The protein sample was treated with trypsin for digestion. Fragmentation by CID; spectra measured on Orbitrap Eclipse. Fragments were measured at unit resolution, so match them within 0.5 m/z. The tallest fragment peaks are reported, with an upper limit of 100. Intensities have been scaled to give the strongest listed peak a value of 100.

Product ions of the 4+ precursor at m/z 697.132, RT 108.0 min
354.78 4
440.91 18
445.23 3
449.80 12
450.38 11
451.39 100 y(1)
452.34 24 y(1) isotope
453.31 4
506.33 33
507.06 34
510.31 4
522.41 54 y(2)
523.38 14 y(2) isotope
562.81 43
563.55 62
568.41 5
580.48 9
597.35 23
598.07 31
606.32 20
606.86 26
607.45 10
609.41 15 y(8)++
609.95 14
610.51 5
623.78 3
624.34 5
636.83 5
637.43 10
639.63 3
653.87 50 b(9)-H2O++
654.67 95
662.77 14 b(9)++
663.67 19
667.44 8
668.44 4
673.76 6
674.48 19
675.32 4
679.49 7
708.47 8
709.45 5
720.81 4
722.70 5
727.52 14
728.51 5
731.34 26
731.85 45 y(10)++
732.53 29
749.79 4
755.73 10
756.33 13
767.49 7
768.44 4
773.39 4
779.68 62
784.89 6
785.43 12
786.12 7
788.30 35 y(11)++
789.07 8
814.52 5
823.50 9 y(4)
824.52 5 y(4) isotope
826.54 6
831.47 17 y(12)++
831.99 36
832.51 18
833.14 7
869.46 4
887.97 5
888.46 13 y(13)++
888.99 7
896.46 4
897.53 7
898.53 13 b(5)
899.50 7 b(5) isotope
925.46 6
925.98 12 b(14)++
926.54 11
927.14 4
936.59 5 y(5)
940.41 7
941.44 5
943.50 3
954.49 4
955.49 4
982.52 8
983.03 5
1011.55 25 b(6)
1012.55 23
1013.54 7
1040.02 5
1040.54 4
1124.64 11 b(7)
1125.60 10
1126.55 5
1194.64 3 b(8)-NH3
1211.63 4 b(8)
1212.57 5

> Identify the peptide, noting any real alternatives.
(tmtpro)-NFC(cam)TALISLDEPAILDWAK(tmtpro) (secure)

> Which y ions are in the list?
y1, y2, y4, y5, y8, y10, y11, y12 and y13.

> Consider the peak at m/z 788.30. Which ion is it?
The peak at m/z 788.30 is y(11)++: the last 11 residues (LDEPAILDWAK), charge 2+.

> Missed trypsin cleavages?
Zero missed sites.